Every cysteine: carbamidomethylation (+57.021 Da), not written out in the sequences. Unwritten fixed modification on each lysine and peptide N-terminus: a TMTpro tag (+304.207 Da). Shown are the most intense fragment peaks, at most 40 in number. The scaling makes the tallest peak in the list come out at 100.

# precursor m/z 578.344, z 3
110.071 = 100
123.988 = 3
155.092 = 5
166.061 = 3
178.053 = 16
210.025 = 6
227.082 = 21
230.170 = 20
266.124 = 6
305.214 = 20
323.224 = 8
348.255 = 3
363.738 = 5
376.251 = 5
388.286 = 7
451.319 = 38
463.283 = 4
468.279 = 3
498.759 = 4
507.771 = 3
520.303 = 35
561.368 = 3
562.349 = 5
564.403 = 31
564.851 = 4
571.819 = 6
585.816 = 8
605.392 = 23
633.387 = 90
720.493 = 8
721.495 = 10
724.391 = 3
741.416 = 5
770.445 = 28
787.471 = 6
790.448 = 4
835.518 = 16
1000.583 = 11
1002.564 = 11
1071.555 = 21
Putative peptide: ASGIHQDGVLK [0.99]
Formula: C64[13C]14H131N17[15N]4O22
Explained intensity: 68%
Backbone bonds with an ion: 9 of 10
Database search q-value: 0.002
Specificity: one end was not made by the enzyme
Assigned peaks: 451.32 (y1), 564.40 (y2), 720.49 (y4), 835.52 (y5), 376.25 (b1), 463.28 (b2), 520.30 (b3), 633.39 (b4), 770.45 (b5), 498.76 (b7-NH3++), 348.26 (a1), 605.39 (a4), 266.12 (int(HQ)), 110.07 (imm. H), 305.21 (tag ion)

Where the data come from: Cleavage enzyme: trypsin. Instrument: Orbitrap Exploris 480. Peaks come from MaxQuant's processed lists, in which most multiply charged fragments are given as 1+.